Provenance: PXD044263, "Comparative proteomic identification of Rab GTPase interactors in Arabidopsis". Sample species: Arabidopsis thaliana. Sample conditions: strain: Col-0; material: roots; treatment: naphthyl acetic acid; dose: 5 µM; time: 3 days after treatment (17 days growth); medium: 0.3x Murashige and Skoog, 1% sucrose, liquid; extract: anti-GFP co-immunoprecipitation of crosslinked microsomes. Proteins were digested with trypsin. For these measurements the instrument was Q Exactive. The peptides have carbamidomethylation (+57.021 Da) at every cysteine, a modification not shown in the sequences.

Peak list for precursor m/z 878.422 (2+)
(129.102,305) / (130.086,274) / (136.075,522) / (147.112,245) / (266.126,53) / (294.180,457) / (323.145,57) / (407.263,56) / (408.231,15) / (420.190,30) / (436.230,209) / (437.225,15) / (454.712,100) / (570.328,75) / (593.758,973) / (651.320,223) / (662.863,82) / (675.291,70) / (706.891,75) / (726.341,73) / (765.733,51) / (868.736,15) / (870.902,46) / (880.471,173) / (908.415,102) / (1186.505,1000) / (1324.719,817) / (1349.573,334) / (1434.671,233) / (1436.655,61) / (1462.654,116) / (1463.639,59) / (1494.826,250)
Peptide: (ac)-THRVDQEYDYLFK
How sure: 99%
Lower-ranked matches: none close
Modifications: acetylation on the N-terminus; Monoisotopic mass: 1754.8264 Da; Share of listed intensity explained: 68%; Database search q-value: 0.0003; From protein: Ras-related protein RABA2c (RABA2C, Q96283); Location: 2-14; Observed mass: 1754.829 Da; Residues whose order the peaks leave open: T1-R3, V4-D5, Q6-E7, Y8-D9
Ion assignments:
129.102 y1-H2O
130.086 y1-NH3
136.075 imm. Y
147.112 y1
294.180 y2
407.263 y3
437.225 b3
454.712 b7++
570.328 y4
593.758 b9++
651.320 b5
675.291 b10++
908.415 b7
1186.505 b9
1349.573 b10
1462.654 b11